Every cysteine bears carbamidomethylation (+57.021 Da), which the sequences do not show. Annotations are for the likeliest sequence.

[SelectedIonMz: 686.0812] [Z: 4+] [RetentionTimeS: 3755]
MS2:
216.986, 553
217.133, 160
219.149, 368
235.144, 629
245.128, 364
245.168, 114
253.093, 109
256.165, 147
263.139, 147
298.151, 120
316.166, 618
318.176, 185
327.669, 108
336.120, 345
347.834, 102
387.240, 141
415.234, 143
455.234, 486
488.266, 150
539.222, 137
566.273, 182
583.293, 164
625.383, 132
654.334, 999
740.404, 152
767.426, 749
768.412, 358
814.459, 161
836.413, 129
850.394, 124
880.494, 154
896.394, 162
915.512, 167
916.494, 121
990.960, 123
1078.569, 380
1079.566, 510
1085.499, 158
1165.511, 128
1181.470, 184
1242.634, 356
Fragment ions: {"256.165": "int AAI", "298.151": "b3-H2O", "316.166": "b3", "318.176": "y3", "327.669": "y6 2+", "387.240": "a4", "415.234": "b4", "455.234": "y4", "566.273": "y5-NH3", "583.293": "y5", "654.334": "y6", "767.426": "y7", "836.413": "y17-NH3 2+", "880.494": "y8", "990.960": "y19 2+"}
Best candidate: APFVGTGMEYQAAHDSGAAIIAQHNGK
Confidence in the match: 90%
PTMs: none; Theoretical neutral mass: 2740.3027 Da; Share of listed intensity explained: 42%; Backbone bonds with an ion: 9 of 26; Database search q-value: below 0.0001; Species: Streptococcus mutans; Measured neutral mass: 2740.296 Da

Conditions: Taxon: Streptococcus mutans serotype C. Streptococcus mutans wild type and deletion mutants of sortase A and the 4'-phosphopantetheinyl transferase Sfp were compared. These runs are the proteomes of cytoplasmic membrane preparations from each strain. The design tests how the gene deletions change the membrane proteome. Recorded for this sample: material: cytoplasmic membrane; medium: Terleckyj defined medium; genotype: sfp deletion. Proteins were proteolysed with trypsin. Spectrometer: Q Exactive HF.